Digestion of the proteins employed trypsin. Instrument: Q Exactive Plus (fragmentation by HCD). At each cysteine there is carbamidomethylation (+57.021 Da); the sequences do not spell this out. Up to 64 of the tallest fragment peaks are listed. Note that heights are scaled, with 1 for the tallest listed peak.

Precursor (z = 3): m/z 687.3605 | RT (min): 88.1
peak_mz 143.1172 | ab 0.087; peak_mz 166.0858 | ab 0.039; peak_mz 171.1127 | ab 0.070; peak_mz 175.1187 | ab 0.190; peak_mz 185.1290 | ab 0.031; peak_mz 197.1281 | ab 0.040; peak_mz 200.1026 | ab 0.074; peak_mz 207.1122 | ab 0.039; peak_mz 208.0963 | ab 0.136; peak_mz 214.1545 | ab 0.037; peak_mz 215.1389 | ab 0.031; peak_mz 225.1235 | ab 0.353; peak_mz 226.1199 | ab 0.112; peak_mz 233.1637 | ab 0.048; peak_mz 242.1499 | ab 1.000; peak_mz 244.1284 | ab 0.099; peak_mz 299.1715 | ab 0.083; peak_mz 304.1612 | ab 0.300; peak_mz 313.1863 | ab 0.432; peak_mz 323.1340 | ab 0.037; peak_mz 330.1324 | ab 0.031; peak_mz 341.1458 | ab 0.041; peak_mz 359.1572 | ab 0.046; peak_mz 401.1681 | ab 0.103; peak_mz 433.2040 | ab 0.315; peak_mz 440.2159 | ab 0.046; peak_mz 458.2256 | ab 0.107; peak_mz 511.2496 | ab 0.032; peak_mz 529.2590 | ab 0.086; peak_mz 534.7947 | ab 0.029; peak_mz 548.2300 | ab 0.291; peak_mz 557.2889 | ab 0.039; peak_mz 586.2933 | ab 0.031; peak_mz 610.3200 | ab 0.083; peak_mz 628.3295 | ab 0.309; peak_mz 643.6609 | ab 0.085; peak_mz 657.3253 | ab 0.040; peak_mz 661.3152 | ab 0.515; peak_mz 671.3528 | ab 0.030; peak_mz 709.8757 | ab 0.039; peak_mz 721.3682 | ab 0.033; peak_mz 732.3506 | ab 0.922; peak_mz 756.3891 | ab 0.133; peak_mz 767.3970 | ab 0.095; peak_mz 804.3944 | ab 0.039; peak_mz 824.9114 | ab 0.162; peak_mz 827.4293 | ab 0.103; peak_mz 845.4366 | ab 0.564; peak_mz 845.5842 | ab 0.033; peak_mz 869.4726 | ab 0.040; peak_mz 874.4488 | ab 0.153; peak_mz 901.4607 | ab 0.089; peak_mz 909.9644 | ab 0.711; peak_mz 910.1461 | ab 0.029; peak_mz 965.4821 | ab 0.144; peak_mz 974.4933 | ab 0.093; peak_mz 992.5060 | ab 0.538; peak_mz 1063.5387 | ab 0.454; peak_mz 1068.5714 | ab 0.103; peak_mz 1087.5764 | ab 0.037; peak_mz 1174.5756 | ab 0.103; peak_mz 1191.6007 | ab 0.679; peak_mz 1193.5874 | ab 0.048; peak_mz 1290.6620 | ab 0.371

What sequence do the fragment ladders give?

From precursor m/z 687.3605 and charge 3+, the neutral mass comes to 2059.060 Da.

y ladder, starting at 19.018 for water plus a proton, read from the C-terminus:
y1 175.1187: +156.1009 = R
y2 304.1612: +129.0425 = E
y3 433.2040: +129.0428 = E
y4 548.2300: +115.0260 = D
y5 661.3152: +113.0852 = L/I
y6 732.3506: +71.0354 = A
y7 845.4366: +113.0860 = L/I
y8 992.5060: +147.0694 = F
y9 1063.5387: +71.0327 = A
y10 1191.6007: +128.0620 = Q
y11 1290.6620: +99.0613 = V
Interval from the last y ion to the full peptide (MH+): 769.40 = an unresolved gap

b ions in order from the N-terminus, measured from a proton (1.007):
b2 242.1499: +241.1426 = a gap that may be L/I + Q (this step gives no order)
b3 313.1863: +71.0364 = A
b? 869.4726: +556.2863 = an unresolved gap
b? 1068.5714: +199.0988 = a gap that may be A + Q (this step gives no order)

Given the precursor mass, the b ion at 313.1863 and the y ion at 1290.6620 break bonds that are 457.23 apart: an unresolved gap

What the steps support is <gap 241.1426>A<gap 457.23>VQAFLALDEER; they leave the rest open. Leu and Ile weigh the same, so both are written L.

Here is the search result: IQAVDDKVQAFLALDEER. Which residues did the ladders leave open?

241.1426 = IQ (calculated 241.143)
457.23 = VDDK (calculated 457.217)
Its calculated mass is 2059.059 Da, and the precursor gives 2059.060.

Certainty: confident, 99%
Matched peaks: 175.1187 = y1; 304.1612 = y2; 433.2040 = y3; 548.2300 = y4; 661.3152 = y5; 732.3506 = y6; 845.4366 = y7; 992.5060 = y8; 1063.5387 = y9; 1191.6007 = y10; 1290.6620 = y11; 767.3970 = y13^2; 824.9114 = y14^2; 874.4488 = y15^2; 909.9644 = y16^2; 242.1499 = b2; 313.1863 = b3; 869.4726 = b8; 1068.5714 = b10; 827.4293 = y7-H2O; 974.4933 = y8-H2O; 1174.5756 = y10-NH3; 965.4821 = y17-NH3^2; 225.1235 = b2-NH3; 214.1545 = a2; 143.1172 = int. AV-CO; 171.1127 = int. AV; 185.1290 = int. LA; 200.1026 = int. QA; 244.1284 = int. DK; 299.1715 = int. QAV; 359.1572 = int. DDK; 401.1681 = int. AVDD; 458.2256 = int. VDDK